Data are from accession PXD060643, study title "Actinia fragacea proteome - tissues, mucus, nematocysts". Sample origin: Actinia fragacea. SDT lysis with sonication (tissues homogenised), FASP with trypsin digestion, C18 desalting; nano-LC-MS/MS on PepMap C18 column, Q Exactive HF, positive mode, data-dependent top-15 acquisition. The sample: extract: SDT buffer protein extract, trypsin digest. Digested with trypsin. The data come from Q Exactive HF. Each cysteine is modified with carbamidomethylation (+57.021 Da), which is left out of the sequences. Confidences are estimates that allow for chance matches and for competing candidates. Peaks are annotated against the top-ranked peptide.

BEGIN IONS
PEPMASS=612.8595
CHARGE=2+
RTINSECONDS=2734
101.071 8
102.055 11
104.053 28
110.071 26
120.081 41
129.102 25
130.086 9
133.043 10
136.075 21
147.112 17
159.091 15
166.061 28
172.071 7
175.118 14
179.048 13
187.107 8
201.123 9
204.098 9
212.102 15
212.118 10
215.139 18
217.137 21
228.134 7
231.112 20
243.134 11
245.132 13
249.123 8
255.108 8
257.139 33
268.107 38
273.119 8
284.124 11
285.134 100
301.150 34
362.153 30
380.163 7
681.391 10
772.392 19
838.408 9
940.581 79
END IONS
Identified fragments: y1 +K (147.112), y9 (940.581), b2 +FH (285.134), y1-H2O (129.102), y1-NH3 (130.086), a2 (257.139), int(SVN) (301.150), imm H (110.071), imm F (120.081)
Proposed peptides:
1) FHPSVNLGILK - weak, 60%
Measured neutral mass: 1223.704 Da